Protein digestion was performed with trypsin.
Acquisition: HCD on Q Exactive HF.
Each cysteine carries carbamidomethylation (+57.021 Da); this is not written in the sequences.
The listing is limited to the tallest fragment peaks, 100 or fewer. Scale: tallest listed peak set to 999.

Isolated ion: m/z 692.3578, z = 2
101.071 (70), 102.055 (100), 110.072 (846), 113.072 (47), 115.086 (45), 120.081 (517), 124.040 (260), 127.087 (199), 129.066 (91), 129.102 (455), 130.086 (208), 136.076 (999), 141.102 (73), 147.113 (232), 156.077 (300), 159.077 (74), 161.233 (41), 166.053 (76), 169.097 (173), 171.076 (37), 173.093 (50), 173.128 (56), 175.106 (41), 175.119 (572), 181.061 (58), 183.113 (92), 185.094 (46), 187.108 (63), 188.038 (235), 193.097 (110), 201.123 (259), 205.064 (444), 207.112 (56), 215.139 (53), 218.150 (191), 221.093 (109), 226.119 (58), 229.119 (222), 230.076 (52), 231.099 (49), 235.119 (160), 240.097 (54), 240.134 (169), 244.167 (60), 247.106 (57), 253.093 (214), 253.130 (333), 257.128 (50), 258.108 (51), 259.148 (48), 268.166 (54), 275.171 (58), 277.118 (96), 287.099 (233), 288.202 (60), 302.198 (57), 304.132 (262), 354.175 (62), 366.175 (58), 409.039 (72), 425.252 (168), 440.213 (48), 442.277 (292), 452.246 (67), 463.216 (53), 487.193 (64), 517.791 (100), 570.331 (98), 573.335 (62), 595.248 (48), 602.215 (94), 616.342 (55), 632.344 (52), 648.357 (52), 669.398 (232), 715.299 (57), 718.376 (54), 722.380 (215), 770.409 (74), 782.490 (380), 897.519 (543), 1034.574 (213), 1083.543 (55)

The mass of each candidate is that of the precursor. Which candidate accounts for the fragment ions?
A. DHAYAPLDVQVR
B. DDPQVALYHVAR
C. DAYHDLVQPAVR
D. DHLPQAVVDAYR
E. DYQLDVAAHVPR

C, which is DAYHDLVQPAVR. Matches among the b and y ions: 5 for A, 1 for B, 11 for C, 4 for D and 1 for E.

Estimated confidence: 99%
Fragment matches: Imm-Q (101.071), Imm-H (110.072), Imm-Y (136.076), a2+ (159.077), y1+ (175.119), int. PAV (268.166), int. HDL (366.175), y4-NH3+ (425.252), y4+ (442.277), b4+ (487.193), y9++ (517.791), y5+ (570.331), b5+ (602.215), y6+ (669.398), b6+ (715.299), y7+ (782.490), y8+ (897.519), y9+ (1034.574)